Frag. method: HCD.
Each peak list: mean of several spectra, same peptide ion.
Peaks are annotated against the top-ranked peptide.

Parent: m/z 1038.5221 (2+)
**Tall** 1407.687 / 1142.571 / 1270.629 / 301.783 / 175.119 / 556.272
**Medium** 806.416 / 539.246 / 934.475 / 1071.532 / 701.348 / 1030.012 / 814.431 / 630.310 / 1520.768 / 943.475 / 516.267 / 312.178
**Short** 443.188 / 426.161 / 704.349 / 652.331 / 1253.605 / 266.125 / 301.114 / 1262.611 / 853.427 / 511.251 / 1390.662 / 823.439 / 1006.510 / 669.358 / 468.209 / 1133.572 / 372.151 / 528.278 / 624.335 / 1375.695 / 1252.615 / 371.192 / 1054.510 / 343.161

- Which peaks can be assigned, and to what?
  m/z 175.119: y1+
m/z 312.178: y2+
m/z 516.267: y4+
m/z 630.310: y5+
m/z 701.348: y6+
m/z 814.431: y7+
m/z 943.475: y8+
m/z 1071.532: y9+
m/z 1142.571: y10+
m/z 1270.629: y11+
m/z 1407.687: y12+
m/z 704.349: y12++
m/z 1520.768: y13+
m/z 853.427: y15++
m/z 371.192: b4+
m/z 556.272: b6+
m/z 669.358: b7+
m/z 806.416: b8+
m/z 934.475: b9+
m/z 1133.572: b11+
m/z 1262.611: b12+
m/z 1375.695: b13+
m/z 1054.510: y9-NH3+
m/z 1252.615: y11-H2O+
m/z 1253.605: y11-NH3+
m/z 1390.662: y12-NH3+
m/z 468.209: b5-NH3+
m/z 539.246: b6-NH3+
m/z 652.331: b7-NH3+
m/z 528.278: a6+
m/z 1030.012: p-NH3++
m/z 266.125: int HQ
m/z 301.114: int DNA
m/z 343.161: int IDN

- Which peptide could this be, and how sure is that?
  AAIDNAIHQAQELANGFHR
Match probability: 99%

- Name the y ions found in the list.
  y1, y2, y4, y5, y6, y7, y8, y9, y10, y11, y12, y13 and y15.